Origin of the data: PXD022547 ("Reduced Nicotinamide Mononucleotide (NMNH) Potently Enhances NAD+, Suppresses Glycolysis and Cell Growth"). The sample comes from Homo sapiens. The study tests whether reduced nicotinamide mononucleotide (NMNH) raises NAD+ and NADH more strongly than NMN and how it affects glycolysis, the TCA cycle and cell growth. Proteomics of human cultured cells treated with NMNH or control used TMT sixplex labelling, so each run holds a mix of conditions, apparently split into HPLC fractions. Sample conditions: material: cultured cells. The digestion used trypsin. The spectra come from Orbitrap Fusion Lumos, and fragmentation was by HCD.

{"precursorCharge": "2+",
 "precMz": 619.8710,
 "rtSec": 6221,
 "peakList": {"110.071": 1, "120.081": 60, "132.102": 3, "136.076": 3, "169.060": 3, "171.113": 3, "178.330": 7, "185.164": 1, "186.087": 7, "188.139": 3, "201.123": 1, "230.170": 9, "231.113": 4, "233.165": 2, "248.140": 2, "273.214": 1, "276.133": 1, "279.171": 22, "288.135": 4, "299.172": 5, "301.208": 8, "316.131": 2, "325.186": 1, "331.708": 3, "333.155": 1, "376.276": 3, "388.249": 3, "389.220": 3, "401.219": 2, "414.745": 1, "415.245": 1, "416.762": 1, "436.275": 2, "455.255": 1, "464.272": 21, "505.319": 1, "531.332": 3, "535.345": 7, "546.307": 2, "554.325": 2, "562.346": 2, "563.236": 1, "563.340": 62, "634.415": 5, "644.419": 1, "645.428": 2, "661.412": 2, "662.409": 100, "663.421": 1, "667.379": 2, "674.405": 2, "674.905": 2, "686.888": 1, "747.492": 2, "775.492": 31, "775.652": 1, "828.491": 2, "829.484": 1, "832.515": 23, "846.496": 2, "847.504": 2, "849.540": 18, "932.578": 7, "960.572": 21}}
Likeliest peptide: [+229.1629]-AYVVLGQFL, confident, 99%
Modifications: a TMT 6/10/11-plex tag on the N-terminus
Chemical formula: C58[13C]4H96N11[15N]O14
Theoretical neutral mass: 1237.7273 Da
Precursor mass error: +0.1 ppm
Explained intensity: 81%
Cleavages seen: 8 of 8
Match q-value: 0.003
Protein: Barrier-to-autointegration factor (BANF1, O75531)
Species: Homo sapiens
Termini: one end was not made by the enzyme
Stretches of unproven order: none
Fragment annotation: 132.102: y1, 279.171: y2, 301.208: b1, 464.272: b2, 563.340: b3, 662.409: b4, 775.492: b5, 832.515: b6, 960.572: b7, 389.220: y3-18, 273.214: a1, 436.275: a2, 535.345: a3, 634.415: a4, 932.578: a7, 171.113: int. LG, 186.087: int. GQ, 248.140: int. QF-28, 276.133: int. QF, 299.172: int. LGQ, 333.155: int. GQF, 120.081: imm. F, 136.076: imm. Y, 230.170: whole tag